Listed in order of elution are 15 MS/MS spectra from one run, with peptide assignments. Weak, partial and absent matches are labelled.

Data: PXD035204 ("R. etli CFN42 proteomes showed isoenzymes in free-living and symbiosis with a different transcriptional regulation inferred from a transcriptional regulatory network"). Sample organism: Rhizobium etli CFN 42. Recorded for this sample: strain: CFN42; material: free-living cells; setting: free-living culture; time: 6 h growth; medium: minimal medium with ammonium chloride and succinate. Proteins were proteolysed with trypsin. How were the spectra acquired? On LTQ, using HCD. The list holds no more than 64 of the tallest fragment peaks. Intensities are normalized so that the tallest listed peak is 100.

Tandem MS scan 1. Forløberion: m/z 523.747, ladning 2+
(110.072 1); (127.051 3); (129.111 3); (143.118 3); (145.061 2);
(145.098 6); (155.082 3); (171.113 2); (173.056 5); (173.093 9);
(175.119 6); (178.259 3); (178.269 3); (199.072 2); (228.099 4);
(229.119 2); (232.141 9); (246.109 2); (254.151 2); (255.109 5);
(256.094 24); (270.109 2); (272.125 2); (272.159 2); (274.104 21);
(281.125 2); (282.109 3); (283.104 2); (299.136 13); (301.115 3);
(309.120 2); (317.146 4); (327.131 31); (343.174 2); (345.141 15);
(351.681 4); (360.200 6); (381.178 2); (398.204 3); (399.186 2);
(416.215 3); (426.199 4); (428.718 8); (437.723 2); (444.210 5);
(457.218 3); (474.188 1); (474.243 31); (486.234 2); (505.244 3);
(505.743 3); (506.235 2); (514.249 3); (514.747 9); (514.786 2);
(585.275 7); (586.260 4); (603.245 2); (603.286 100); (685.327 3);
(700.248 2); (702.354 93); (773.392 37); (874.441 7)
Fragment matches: 143.118 AV-CO internal | 145.061 a2 | 145.098 TA-CO internal | 155.082 TA-H2O internal | 171.113 AV internal | 173.056 b2 | 173.093 TA internal | 175.119 y1 | 229.119 VE internal | 232.141 y2 | 246.109 a3 | 254.151 TAV-H2O internal | 256.094 b3-H2O | 272.159 TAV internal | 274.104 b3 | 317.146 a4 | 327.131 b4-H2O | 343.174 y3-NH3 | 345.141 b4 | 351.681 y6²⁺ | 360.200 y3 | 416.215 a5 | 426.199 b5-H2O | 428.718 y8-H2O²⁺ | 437.723 y8²⁺ | 444.210 b5 | 457.218 y4-NH3 | 474.243 y4 | 486.234 y9-H2O²⁺ | 514.747 precursor-H2O²⁺ | 585.275 y5-H2O | 586.260 y5-NH3 | 603.286 y5 | 685.327 y6-NH3 | 702.354 y6 | 773.392 y7 | 874.441 y8
Suggested sequence: GDTAVENQGR, very high
Calculated monoisotopic mass: 1045.4789 Da
Share of listed intensity explained: 86%
Protein match: Hypothetical conserved protein (RHE_CH03798, Q2K3P0)
Organism: Rhizobium etli

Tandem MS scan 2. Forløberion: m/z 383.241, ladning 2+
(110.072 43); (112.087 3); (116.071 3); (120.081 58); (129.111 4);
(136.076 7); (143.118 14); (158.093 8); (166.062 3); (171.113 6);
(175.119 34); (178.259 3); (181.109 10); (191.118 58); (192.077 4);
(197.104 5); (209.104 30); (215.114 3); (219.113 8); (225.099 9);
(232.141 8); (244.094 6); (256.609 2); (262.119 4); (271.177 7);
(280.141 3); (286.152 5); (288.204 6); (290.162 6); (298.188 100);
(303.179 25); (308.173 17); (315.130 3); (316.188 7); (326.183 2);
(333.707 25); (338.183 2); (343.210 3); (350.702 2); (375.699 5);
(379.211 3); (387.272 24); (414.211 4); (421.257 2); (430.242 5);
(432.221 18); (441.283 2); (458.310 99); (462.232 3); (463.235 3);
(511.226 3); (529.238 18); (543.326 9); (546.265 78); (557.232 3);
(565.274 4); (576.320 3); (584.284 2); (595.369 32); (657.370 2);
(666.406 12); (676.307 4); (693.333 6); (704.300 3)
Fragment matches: 110.072 imm H | 112.087 imm R-NH3 | 143.118 a2 | 158.093 y1-NH3 | 171.113 b2 | 175.119 y1 | 181.109 AH-CO internal | 209.104 AH internal | 271.177 y2-NH3 | 280.141 AHA internal | 288.204 y2 | 290.162 b3-H2O | 298.188 y5²⁺ | 308.173 b3 | 333.707 y6²⁺ | 379.211 b4 | 387.272 y3 | 421.257 HAVL internal | 441.283 y4-NH3 | 458.310 y4 | 595.369 y5 | 666.406 y6
Suggested sequence: VAHAVLR, very high
Calculated monoisotopic mass: 764.4657 Da
Share of listed intensity explained: 54%
Protein match: Denitrification transcriptional regulator protein, CRP family (nnrR, Q2JYC0)
Organism: Rhizobium etli

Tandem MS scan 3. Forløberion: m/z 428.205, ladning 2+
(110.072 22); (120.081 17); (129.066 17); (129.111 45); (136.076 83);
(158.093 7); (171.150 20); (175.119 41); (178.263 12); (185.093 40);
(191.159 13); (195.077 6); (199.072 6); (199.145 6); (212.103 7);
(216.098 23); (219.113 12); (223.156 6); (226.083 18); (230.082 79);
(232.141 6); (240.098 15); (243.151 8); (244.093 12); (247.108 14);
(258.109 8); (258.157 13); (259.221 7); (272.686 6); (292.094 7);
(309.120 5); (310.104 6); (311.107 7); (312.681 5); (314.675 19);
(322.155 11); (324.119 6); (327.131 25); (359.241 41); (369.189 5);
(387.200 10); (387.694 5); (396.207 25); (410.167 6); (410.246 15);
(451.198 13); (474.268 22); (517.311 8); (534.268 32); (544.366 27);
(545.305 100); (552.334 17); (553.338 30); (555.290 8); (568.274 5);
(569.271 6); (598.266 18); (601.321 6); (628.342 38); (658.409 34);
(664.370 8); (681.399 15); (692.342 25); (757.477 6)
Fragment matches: 136.076 imm Y | 158.093 y1-NH3 | 175.119 y1 | 247.108 b2-CH4SO | 258.109 ADA internal | 311.107 b2 | 359.241 y3 | 396.207 precursor-CH4SO²⁺ | 474.268 y4 | 545.305 y5 | 628.342 y6-CH4SO | 692.342 y6
Suggested sequence: YM(ox)ADALR, very high
Calculated monoisotopic mass: 854.3956 Da
Share of listed intensity explained: 35%
Protein match: 3-phosphoshikimate 1-carboxyvinyltransferase (aroA, Q2KBU1)
Organism: Rhizobium etli

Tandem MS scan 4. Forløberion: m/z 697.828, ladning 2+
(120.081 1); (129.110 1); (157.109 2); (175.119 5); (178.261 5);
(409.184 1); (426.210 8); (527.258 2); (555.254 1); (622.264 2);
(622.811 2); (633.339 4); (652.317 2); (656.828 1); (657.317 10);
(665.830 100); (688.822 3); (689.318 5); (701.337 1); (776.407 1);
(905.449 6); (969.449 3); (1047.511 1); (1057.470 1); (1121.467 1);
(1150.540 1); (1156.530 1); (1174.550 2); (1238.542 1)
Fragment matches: 120.081 imm F | 157.109 y1-H2O | 175.119 y1 | 409.184 b4-NH3 | 426.210 b4 | 527.258 a5 | 555.254 b5 | 665.830 precursor-CH4SO²⁺ | 688.822 precursor-H2O²⁺ | 689.318 precursor-NH3²⁺ | 776.407 y7-CH4SO | 905.449 y8-CH4SO | 969.449 y8 | 1057.470 b10-CH4SO | 1121.467 b10 | 1174.550 y11-CH4SO | 1238.542 y11
Suggested sequence: RGPDEM(ox)SFANVR, high
Calculated monoisotopic mass: 1393.6408 Da
Share of listed intensity explained: 82%

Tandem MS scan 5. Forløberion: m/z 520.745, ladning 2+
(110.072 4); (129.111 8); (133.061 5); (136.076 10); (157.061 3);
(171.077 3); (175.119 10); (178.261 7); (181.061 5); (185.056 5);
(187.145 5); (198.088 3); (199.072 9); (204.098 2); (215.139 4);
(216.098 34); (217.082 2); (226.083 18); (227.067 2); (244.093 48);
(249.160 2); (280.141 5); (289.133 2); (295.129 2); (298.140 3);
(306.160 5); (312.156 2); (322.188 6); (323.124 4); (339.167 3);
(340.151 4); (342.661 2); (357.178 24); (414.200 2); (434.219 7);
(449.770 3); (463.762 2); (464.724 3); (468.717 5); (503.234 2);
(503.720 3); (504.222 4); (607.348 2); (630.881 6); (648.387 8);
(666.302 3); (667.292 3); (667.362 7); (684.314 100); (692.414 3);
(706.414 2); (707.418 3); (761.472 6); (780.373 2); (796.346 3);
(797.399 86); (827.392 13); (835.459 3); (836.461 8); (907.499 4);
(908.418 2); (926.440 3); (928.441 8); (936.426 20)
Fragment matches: 136.076 imm Y | 175.119 y1 | 216.098 a2 | 226.083 b2-H2O | 227.067 b2-NH3 | 244.093 b2 | 289.133 y2-NH3 | 306.160 y2 | 339.167 b3-H2O | 340.151 b3-NH3 | 342.661 y5²⁺ | 357.178 b3 | 434.219 y3 | 504.222 y4-NH3 | 666.302 y5-H2O | 667.292 y5-NH3 | 684.314 y5 | 780.373 y6-NH3 | 797.399 y6 | 926.440 y7
Suggested sequence: NELYSQMR, very high
Calculated monoisotopic mass: 1039.4757 Da
Share of listed intensity explained: 64%
Protein match: RNA polymerase sigma factor (rpoE4, Q2K549)
Organism: Rhizobium etli

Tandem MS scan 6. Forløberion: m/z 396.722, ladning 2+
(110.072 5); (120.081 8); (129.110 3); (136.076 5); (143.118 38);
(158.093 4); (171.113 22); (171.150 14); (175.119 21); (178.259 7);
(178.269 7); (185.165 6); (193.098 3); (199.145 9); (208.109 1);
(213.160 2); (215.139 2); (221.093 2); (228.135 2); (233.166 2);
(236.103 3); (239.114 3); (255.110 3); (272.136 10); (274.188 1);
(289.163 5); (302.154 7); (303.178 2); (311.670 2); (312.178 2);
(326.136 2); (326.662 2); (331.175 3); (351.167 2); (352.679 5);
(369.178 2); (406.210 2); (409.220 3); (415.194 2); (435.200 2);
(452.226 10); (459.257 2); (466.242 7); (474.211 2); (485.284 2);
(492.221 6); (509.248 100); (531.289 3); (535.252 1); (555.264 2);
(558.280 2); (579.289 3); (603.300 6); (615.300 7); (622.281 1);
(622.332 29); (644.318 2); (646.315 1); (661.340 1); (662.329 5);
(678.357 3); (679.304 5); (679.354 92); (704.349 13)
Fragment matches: 136.076 imm Y | 143.118 a2 | 158.093 y1-NH3 | 171.113 b2 | 175.119 y1 | 193.098 GY-CO internal | 221.093 GY internal | 228.135 GIG internal | 272.136 y2-NH3 | 289.163 y2 | 311.670 y5²⁺ | 435.200 y3-NH3 | 452.226 y3 | 492.221 y4-NH3 | 509.248 y4 | 622.332 y5 | 662.329 y6-NH3 | 679.354 y6
Suggested sequence: LGIGYNR, very high
Calculated monoisotopic mass: 791.4290 Da
Share of listed intensity explained: 68%

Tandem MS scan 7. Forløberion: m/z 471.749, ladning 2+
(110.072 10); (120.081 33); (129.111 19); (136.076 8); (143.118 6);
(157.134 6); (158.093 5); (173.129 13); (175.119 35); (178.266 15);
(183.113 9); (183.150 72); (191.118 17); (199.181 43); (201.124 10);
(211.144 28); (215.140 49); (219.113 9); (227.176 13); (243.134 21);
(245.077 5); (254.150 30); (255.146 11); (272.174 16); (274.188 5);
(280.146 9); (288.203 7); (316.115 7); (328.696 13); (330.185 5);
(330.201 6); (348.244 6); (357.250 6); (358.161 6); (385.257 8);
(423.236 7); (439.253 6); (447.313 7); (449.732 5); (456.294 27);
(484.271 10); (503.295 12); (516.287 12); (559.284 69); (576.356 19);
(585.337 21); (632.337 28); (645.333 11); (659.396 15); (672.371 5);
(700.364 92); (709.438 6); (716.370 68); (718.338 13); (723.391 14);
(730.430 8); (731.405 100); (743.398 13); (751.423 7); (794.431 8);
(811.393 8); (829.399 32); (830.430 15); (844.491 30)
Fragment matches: 158.093 y1-NH3 | 175.119 y1 | 215.140 a2 | 243.134 b2 | 255.146 y2-NH3 | 272.174 y2 | 316.115 DEA internal | 358.161 b3 | 385.257 y3 | 456.294 y4 | 585.337 y5 | 700.364 y6 | 811.393 y7-H2O | 829.399 y7
Suggested sequence: LEDEALPR, very high
Calculated monoisotopic mass: 941.4818 Da
Share of listed intensity explained: 28%
Protein match: Hypothetical conserved protein (RHE_CH04013, Q2K329)
Organism: Rhizobium etli

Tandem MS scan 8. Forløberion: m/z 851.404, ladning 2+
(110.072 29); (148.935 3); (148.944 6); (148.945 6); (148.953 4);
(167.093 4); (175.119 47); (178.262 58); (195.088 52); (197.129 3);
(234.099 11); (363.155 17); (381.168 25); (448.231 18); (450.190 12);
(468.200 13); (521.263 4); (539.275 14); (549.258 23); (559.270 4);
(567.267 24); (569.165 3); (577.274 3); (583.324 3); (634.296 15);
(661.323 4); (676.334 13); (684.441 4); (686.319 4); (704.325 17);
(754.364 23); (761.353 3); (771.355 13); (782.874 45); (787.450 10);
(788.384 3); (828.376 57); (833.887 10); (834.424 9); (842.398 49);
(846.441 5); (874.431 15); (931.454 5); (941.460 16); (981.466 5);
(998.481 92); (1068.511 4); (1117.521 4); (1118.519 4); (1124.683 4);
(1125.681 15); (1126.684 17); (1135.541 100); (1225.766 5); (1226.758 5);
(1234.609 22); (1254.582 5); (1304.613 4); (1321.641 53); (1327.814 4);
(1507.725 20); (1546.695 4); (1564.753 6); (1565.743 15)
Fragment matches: 110.072 imm H | 167.093 a2 | 175.119 y1 | 195.088 b2 | 363.155 b3-H2O | 381.168 b3 | 448.231 y3 | 450.190 b4-H2O | 468.200 b4 | 539.275 a5 | 549.258 b5-H2O | 567.267 b5 | 577.274 y4 | 634.296 y5 | 661.323 y12²⁺ | 676.334 a6 | 686.319 b6-H2O | 704.325 b6 | 754.364 y13²⁺ | 761.353 b7 | 771.355 y6 | 782.874 y14²⁺ | 828.376 y7 | 842.398 precursor-H2O²⁺ | 846.441 a8 | 874.431 b8 | 931.454 b9 | 941.460 y8 | 998.481 y9 | 1068.511 b10 | 1117.521 y10-H2O | 1118.519 y10-NH3 | 1135.541 y10 | 1234.609 y11 | 1254.582 b12 | 1304.613 y12-NH3 | 1321.641 y12 | 1507.725 y13 | 1564.753 y14
Suggested sequence: HGWSVHGIGHGEWSR, very high
Calculated monoisotopic mass: 1700.7920 Da
Share of listed intensity explained: 80%
Protein match: Probable nucleoside-diphosphate-sugar epimerase protein (RHE_CH00760, Q2KC62)
Organism: Rhizobium etli

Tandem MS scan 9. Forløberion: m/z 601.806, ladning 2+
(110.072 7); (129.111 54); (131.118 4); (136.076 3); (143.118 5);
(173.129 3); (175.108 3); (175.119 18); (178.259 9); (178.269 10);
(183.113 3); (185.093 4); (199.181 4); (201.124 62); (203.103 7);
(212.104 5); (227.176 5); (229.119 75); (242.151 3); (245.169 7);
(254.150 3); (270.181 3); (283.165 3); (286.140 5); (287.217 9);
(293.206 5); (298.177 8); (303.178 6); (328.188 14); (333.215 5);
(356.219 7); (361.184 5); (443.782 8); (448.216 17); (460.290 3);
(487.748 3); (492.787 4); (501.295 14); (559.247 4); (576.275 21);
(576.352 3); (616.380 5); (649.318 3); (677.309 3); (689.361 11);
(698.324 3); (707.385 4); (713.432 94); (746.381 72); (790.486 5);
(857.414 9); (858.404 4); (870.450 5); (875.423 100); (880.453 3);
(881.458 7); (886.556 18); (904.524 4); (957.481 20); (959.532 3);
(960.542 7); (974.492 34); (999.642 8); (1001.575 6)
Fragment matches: 175.119 y1 | 201.124 a2 | 229.119 b2 | 242.151 LQ internal | 286.140 VEG internal | 328.188 b3 | 361.184 y3 | 448.216 y4 | 487.748 y9²⁺ | 559.247 y5-NH3 | 576.275 y5 | 689.361 y6 | 746.381 y7 | 857.414 y8-H2O | 858.404 y8-NH3 | 875.423 y8 | 974.492 y9
Suggested sequence: DLVEGLQSGER, very high
Calculated monoisotopic mass: 1201.5939 Da
Share of listed intensity explained: 53%
Protein match: UvrABC system protein B (uvrB, Q2K749)
Organism: Rhizobium etli

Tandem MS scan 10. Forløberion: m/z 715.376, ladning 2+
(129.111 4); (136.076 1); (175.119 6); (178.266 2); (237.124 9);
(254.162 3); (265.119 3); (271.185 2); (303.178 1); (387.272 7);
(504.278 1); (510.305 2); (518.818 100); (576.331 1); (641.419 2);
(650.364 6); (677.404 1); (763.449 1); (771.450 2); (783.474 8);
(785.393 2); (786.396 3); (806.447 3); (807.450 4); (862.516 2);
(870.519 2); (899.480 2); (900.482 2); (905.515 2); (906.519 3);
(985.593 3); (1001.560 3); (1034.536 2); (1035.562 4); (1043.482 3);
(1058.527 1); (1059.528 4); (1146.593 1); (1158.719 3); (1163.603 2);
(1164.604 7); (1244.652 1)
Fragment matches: 136.076 imm Y | 175.119 y1 | 254.162 PR internal | 387.272 y3 | 510.305 y9-NH3²⁺ | 518.818 y9²⁺ | 576.331 y10²⁺ | 650.364 PRPIAD internal | 783.474 y7 | 1043.482 b9
Suggested sequence: YDDPRPIADIVR, high
Calculated monoisotopic mass: 1428.7361 Da
Share of listed intensity explained: 63%
Protein match: Plasmid partitioning protein RepAf2 (repAf2, Q2JZ81)
Organism: Rhizobium etli

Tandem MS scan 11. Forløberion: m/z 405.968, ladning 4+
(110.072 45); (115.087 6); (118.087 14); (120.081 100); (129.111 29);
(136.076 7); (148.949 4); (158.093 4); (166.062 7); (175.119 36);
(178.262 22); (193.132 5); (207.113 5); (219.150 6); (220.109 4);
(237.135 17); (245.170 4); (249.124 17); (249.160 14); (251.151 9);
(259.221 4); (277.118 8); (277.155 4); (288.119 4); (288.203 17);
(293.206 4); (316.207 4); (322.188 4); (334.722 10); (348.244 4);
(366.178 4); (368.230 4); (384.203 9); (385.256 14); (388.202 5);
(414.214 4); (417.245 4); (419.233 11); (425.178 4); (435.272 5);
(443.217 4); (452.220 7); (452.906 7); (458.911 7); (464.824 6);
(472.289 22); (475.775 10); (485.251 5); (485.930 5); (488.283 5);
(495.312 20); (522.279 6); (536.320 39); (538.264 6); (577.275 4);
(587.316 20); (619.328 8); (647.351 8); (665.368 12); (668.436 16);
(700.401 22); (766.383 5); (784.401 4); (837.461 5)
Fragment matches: 110.072 imm H | 120.081 imm F | 158.093 y1-NH3 | 175.119 y1 | 193.132 y3²⁺ | 219.150 a2 | 237.135 VH internal | 251.151 LH internal | 288.119 TAD internal | 288.203 y2 | 366.178 DLH internal | 368.230 y3-NH3 | 384.203 b3 | 385.256 y3 | 419.233 y7²⁺ | 425.178 HTAD internal | 458.911 y12³⁺ | 472.289 y4 | 475.775 y8²⁺ | 485.251 b4 | 587.316 y5 | 619.328 y11²⁺ | 700.401 y6 | 766.383 b7-H2O | 784.401 b7 | 837.461 y7
Suggested sequence: FVHTADLHLDSPLR, very high
Calculated monoisotopic mass: 1619.8420 Da
Share of listed intensity explained: 54%
Protein match: Serine/threonine-specific protein phosphatase protein (RHE_PB00083, Q2K211)
Organism: Rhizobium etli

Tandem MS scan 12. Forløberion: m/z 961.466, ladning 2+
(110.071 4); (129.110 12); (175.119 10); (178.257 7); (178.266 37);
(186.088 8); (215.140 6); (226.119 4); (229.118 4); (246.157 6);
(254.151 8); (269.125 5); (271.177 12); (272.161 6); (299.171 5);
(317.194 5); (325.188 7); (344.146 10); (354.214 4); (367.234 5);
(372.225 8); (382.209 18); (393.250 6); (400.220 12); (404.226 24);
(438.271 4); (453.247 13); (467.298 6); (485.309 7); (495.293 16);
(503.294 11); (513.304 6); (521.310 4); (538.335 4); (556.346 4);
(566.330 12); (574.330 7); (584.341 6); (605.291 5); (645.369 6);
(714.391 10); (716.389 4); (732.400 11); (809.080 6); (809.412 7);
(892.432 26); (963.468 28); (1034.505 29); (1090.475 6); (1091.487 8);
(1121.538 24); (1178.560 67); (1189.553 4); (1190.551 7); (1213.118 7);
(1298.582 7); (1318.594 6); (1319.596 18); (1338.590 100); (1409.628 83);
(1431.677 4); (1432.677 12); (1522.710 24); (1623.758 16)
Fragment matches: 175.119 y1 | 186.088 b3 | 215.140 LT internal | 246.157 y2 | 254.151 GLT-H2O internal | 271.177 a4 | 272.161 GLT internal | 299.171 b4 | 317.194 y3 | 372.225 a5 | 382.209 b5-H2O | 400.220 b5 | 404.226 y4 | 485.309 a6 | 495.293 b6-H2O | 503.294 y5 | 513.304 b6 | 556.346 a7 | 566.330 b7-H2O | 574.330 y6 | 584.341 b7 | 645.369 y7 | 714.391 y8-H2O | 732.400 y8 | 892.432 y9 | 963.468 y10 | 1034.505 y11 | 1121.538 y12 | 1178.560 y13 | 1338.590 y14 | 1409.628 y15 | 1522.710 y16 | 1623.758 y17
Suggested sequence: GAGLTLAC(cam)GSAAC(cam)SAAVSAAR, very high
Calculated monoisotopic mass: 1920.9146 Da
Share of listed intensity explained: 72%
Protein match: Diaminopimelate epimerase (dapF, Q2K386)
Organism: Rhizobium etli

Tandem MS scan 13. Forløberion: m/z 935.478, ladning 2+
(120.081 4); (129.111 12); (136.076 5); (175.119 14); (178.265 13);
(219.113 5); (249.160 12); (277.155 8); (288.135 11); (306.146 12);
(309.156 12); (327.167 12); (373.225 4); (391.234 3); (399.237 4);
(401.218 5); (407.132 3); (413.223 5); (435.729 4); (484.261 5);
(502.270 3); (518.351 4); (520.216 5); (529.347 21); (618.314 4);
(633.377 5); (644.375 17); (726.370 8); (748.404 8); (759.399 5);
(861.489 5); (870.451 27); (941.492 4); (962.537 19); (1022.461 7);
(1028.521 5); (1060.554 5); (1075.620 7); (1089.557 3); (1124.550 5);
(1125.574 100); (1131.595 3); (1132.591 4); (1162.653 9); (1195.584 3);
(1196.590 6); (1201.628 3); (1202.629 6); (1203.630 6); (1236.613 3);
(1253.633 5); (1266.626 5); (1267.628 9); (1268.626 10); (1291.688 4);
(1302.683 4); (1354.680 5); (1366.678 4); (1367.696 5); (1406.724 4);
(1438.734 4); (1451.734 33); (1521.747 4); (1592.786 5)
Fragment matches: 120.081 imm F | 175.119 y1 | 219.113 b2 | 288.135 b3-H2O | 306.146 b3 | 309.156 PTQ-H2O internal | 327.167 PTQ internal | 401.218 b4-H2O | 618.314 y12-H2O²⁺ | 726.370 y14²⁺ | 870.451 y8 | 941.492 y9 | 1028.521 y10 | 1125.574 y11 | 1236.613 y12-NH3 | 1253.633 y12 | 1354.680 y13 | 1406.724 b14-H2O | 1451.734 y14
Suggested sequence: FASLPTQPSAPPVMEAAR, very high
Calculated monoisotopic mass: 1868.9455 Da
Share of listed intensity explained: 48%
Protein match: Probable processing protease protein (RHE_CH00978, Q2KBJ7)
Organism: Rhizobium etli

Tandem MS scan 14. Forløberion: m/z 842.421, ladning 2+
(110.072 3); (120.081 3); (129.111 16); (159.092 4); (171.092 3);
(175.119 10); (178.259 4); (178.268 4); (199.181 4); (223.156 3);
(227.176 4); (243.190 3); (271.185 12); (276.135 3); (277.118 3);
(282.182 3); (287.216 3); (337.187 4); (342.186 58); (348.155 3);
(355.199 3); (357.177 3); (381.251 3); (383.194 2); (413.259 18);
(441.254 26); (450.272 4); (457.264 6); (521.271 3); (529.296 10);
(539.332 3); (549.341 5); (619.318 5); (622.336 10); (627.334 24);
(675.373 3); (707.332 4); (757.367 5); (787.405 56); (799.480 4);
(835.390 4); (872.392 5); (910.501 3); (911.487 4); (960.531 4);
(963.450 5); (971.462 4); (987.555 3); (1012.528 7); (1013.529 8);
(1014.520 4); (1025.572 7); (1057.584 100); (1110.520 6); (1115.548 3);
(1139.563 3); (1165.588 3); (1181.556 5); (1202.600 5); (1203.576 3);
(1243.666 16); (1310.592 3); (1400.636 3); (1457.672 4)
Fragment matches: 120.081 imm F | 175.119 y1 | 199.181 a2 | 227.176 b2 | 521.271 y5 | 707.332 y7 | 835.390 y8 | 963.450 y9 | 1110.520 y10 | 1181.556 y11 | 1310.592 y12 | 1457.672 y13
Suggested sequence: IIFEAFQQADASTSR, high
Calculated monoisotopic mass: 1682.8264 Da
Share of listed intensity explained: 10%
Protein match: histidine kinase (RHE_PF00265, Q2JZ31)
Organism: Rhizobium etli

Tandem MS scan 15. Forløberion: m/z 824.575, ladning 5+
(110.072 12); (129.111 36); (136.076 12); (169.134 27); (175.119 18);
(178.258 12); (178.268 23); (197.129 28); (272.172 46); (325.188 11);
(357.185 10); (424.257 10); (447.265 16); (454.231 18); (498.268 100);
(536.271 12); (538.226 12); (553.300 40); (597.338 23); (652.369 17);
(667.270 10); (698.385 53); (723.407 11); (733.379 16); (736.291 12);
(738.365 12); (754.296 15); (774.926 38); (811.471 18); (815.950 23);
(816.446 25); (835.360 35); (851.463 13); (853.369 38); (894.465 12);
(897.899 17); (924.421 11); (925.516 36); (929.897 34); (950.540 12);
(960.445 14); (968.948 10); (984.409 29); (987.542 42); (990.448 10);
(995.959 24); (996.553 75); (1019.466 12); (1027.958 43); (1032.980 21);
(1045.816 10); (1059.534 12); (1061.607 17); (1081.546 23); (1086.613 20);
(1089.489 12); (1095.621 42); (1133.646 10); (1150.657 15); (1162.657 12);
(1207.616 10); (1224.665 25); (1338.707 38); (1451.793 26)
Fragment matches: 110.072 imm H | 136.076 imm Y | 175.119 y1 | 325.188 QPV internal | 538.226 b5 | 667.270 b6 | 736.291 b7-H2O | 738.365 y6 | 754.296 b7 | 835.360 b8-H2O | 853.369 b8 | 897.899 y15-CH4SO²⁺ | 924.421 b17-H2O²⁺ | 929.897 y15²⁺ | 968.948 b18²⁺ | 984.409 b9 | 995.959 y17-CH4SO²⁺ | 1027.958 y17²⁺ | 1032.980 b19²⁺ | 1045.816 y27³⁺ | 1089.489 y28³⁺
Suggested sequence: AEEHAESVMPGFTHLQTAQPVTFGHHC(cam)M(ox)AYVEMFGR, moderate; alternatively AEEHAESVMPGFTHLQTAQPVTFGHHC(cam)MAYVEM(ox)FGR, very low
These differ only in where the modification sits.
Protein match: Argininosuccinate lyase (argH, Q2K3P2)
Organism: Rhizobium etli